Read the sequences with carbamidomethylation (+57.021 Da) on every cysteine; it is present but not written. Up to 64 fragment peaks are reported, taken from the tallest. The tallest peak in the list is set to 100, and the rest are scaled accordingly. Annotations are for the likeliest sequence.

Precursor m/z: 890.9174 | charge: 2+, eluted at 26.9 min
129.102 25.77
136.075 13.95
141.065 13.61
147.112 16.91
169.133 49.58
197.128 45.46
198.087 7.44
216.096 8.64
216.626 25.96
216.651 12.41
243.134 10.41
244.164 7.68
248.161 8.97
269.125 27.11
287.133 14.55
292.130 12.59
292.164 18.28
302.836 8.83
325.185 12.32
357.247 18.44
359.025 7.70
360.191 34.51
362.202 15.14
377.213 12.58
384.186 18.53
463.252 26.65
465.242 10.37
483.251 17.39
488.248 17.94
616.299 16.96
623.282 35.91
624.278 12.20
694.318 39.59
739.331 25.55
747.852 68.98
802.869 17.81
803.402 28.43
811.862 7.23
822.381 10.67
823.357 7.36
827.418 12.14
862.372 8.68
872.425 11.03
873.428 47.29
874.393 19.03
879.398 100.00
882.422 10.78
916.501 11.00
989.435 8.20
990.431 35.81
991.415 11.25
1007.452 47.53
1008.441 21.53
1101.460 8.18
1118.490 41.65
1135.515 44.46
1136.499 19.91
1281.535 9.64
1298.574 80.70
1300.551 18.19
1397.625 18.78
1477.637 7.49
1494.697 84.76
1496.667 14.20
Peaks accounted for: {"y1-H2O": 129.102, "imm. Y": 136.075, "b2-H2O": 141.065, "y1": 147.112, "internal-PV-CO": 169.133, "internal-PV": 197.128, "internal-SQ-H2O": 198.087, "internal-SQ": 216.096, "y2": 248.161, "b3-H2O": 269.125, "b3": 287.133, "internal-YQ": 292.130, "internal-QPV": 325.185, "internal-PVY": 360.191, "y3": 362.202, "b4": 384.186, "y4": 463.252, "b5-H2O": 465.242, "b5": 483.251, "internal-QPVY": 488.248, "y5": 623.282, "y6": 694.318, "y13-NH3²⁺": 739.331, "y13²⁺": 747.852, "y14-H2O²⁺": 802.869, "y7": 822.381, "y8-NH3": 862.372, "y8": 879.398, "y9-H2O": 989.435, "y9-NH3": 990.431, "y9": 1007.452, "y10-NH3": 1118.490, "y10": 1135.515, "y11-NH3": 1281.535, "y11": 1298.574, "b12-H2O": 1300.551, "y12": 1397.625, "y13": 1494.697}
Best hit: ASQPVYQQGQACTNTK [99%]
PTMs: only the fixed ones | Calculated mass: 1779.8210 Da | Explained intensity: 74% | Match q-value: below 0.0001 | Protein: [F-actin]-monooxygenase MICAL1 (Mical1, Q8VDP3) | Position in protein: 71-86 | Species: Mus musculus | Observed mass: 1779.820 Da | Order not fixed by the main ion series: A1-Q3

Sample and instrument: The sample under study is from Mus musculus. The sample: strain: C57BL/6; material: jejunum enterocytes. Digested with trypsin. The method of fragmentation was HCD.